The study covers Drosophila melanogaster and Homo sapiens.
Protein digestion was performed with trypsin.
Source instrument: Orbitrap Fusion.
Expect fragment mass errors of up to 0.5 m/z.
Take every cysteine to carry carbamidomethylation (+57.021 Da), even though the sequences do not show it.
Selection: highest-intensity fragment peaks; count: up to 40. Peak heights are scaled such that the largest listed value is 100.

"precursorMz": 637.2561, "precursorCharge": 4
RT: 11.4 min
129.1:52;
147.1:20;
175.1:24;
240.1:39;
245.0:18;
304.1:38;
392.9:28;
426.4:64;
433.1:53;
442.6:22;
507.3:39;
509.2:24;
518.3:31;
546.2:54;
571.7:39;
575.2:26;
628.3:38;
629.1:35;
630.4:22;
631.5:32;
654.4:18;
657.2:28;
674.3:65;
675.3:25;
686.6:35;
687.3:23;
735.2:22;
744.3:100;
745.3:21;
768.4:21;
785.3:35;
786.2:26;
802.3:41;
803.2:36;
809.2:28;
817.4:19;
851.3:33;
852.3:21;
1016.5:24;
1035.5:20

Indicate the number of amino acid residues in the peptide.
Peptide length = 21 residues.

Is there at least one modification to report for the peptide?
No reportable modification.

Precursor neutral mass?
2544.995 Da, obtained as 4 × (m/z − 1.00728).

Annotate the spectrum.
y(1) +R at 175.1 | y(2) +E at 304.1 | y(3) +E at 433.1 | y(4) +L at 546.2 | y(5) +Q at 674.3 | y(6) +Q at 802.3 | b(8)²⁺ at 442.6 | b(9)²⁺ +E at 507.3 | b(10)²⁺ +E at 571.7 | b(12)²⁺ +DD at 686.6 | b(13)²⁺ +D at 744.3 | b(14)²⁺ +E at 809.2 | y(5)-NH3 at 657.2 | b(13)-H2O²⁺ at 735.2 | y(5) M+1 at 675.3

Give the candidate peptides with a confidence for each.
HKTGDDDDEEDDDEQQQLEER - very high

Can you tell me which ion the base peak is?
Ion b(13)²⁺ is the peak at m/z 744.3: the first 13 residues (HKTGDDDDEEDDD), charge 2+.

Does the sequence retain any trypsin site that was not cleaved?
The enzyme failed to cut after K2, giving a count of 1.

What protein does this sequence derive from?
Zinc finger protein hangover (hang, Q9VXG1, Drosophila melanogaster), residues 1267 to 1287.

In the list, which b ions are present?
b8, b9, b10, b12, b13 and b14.